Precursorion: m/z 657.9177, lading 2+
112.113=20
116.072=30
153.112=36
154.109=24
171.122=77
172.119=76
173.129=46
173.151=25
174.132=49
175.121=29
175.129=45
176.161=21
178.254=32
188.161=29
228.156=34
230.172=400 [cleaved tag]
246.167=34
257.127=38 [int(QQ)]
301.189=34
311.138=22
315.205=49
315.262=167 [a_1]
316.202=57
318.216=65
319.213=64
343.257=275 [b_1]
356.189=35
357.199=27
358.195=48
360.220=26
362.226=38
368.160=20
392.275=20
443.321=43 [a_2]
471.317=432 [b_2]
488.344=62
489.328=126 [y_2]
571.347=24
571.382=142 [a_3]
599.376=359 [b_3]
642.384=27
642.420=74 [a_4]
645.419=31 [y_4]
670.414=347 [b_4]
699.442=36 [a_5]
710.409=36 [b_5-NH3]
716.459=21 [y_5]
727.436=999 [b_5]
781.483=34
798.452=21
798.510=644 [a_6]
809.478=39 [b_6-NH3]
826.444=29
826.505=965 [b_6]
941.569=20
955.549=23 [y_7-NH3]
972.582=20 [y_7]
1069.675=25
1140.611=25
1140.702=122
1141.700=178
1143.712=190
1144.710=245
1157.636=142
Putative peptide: [TMT6plex]-LQQAGVP[Oxidation]K[TMT6plex] 90%
Elemental formula: C53[13C]8H105N13[15N]2O16; Theoretical neutral mass: 1313.8073 Da; Bonds covered: 6 of 7; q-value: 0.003; Protein: Small ribosomal subunit protein uS3 (rpsC, B8G1X2); Residues: 46-53; Measured neutral mass: 1313.821 Da; Order not fixed by the main ion series: P7-K8

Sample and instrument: Taxonomy: Desulfitobacterium hafniense DCB-2. Conditions of this sample: strain: DCB-2; material: cells; extract: OFF-Gel peptide fraction; fraction: 08. Peptides were generated by digestion with trypsin. Data were collected with HCD fragmentation on Orbitrap Fusion Lumos.